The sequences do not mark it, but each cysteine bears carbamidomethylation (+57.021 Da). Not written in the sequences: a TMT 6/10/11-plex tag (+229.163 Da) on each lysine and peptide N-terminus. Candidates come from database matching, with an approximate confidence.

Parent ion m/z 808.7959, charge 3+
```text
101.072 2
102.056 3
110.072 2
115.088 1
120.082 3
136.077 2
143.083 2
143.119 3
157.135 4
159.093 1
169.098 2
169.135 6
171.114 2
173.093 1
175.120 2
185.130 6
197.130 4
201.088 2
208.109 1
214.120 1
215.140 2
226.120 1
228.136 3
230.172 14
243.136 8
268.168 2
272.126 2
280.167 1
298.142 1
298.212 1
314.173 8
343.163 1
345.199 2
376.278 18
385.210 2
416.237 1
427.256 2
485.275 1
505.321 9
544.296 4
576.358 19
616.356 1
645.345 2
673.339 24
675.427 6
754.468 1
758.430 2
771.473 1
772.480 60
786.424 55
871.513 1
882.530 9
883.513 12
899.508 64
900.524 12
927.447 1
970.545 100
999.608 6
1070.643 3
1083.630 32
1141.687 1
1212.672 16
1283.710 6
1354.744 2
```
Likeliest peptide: DAQELLAIQ(deam)AAAVQPVAEK
Assignment confidence: 0.99
Chemical formula: C102[13C]8H184N24[15N]2O34 | Calculated mass: 2423.3677 Da | Backbone bonds with an ion: 17 of 18 | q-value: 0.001 | Source protein: Phasin (phaP1, Q0KBV4) | Location: 60-78 | Organism: Cupriavidus necator | Measured neutral mass: 2423.366 Da
What each peak is:
```text
101.072 2 (imm. Q)
102.056 3 (imm. E)
110.072 2 (?)
115.088 1 (internal AA-CO)
120.082 3 (?)
136.077 2 (?)
143.083 2 (internal AA)
143.119 3 (internal AV-CO)
157.135 4 (internal LA-CO)
159.093 1 (?)
169.098 2 (?)
169.135 6 (internal PV-CO)
171.114 2 (internal AV)
173.093 1 (internal Q(deam)A-CO)
175.120 2 (?)
185.130 6 (internal LA)
197.130 4 (internal PV)
201.088 2 (internal Q(deam)A)
208.109 1 (?)
214.120 1 (internal AAA)
215.140 2 (internal EL-CO)
226.120 1 (internal QP)
228.136 3 (internal VQ)
230.172 14 (intact tag)
243.136 8 (internal EL)
268.168 2 (internal PVA)
272.126 2 (internal Q(deam)AA)
280.167 1 (y3-NH3++)
298.142 1 (?)
298.212 1 (internal LLA)
314.173 8 (internal AIQ(deam))
343.163 1 (internal Q(deam)AAA)
345.199 2 (b1)
376.278 18 (y1)
385.210 2 (internal AIQ(deam)A)
416.237 1 (b2)
427.256 2 (internal ELLA)
485.275 1 (?)
505.321 9 (y2)
544.296 4 (b3)
576.358 19 (y3)
616.356 1 (?)
645.345 2 (a4)
673.339 24 (b4)
675.427 6 (y4)
754.468 1 (y5-H2O)
758.430 2 (a5)
771.473 1 (?)
772.480 60 (y5)
786.424 55 (b5)
871.513 1 (a6)
882.530 9 (y6-H2O)
883.513 12 (y6-NH3)
899.508 64 (b6)
900.524 12 (?)
927.447 1 (?)
970.545 100 (b7)
999.608 6 (y7)
1070.643 3 (y8)
1083.630 32 (b8)
1141.687 1 (y9)
1212.672 16 (b9)
1283.710 6 (b10)
1354.744 2 (b11)
```

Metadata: Taxon: Cupriavidus necator H16. Recorded for this sample: strain: H16; material: cells. Digested with trypsin. Mass spectrometer used: Q Exactive. Fragments with a clear isotope pattern were recalculated as singly charged ions.